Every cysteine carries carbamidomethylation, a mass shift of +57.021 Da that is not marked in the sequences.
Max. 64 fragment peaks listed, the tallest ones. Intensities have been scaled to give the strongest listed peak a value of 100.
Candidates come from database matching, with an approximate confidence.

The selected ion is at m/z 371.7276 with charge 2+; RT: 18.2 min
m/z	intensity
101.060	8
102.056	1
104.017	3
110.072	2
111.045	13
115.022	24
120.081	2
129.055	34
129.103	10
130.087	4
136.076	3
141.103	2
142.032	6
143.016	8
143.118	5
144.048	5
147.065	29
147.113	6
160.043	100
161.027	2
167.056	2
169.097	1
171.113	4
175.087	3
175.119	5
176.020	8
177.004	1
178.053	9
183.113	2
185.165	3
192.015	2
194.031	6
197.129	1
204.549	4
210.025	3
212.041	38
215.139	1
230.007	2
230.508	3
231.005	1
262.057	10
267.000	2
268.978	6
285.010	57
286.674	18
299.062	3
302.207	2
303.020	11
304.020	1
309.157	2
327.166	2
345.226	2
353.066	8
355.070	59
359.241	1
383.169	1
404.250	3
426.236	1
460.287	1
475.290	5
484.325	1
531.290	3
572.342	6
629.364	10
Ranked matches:
1. LGPASAVK - 0.90
Cleavages seen: 6 of 7 | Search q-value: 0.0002 | Protein: Lysine-specific demethylase 2B (KDM2B, Q8NHM5) | Protein's organism: Homo sapiens | Order taken from the database: A6-V7
Ions assigned:
| m/z | ion |
|---|---|
| 286.674 | y6²⁺ |
| 129.103 | y1-H2O |
| 629.364 | y7 |
| 572.342 | y6 |
| 147.113 | y1 |
| 475.290 | y5 |
| 143.118 | a2 |
| 130.087 | y1-NH3 |
| 171.113 | b2 |
| 404.250 | y4 |
| 426.236 | b5 |

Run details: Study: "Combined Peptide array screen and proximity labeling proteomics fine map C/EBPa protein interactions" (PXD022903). In terms of species, the sample is from Homo sapiens. The protein sample was treated with trypsin for digestion. Acquired with HCD fragmentation.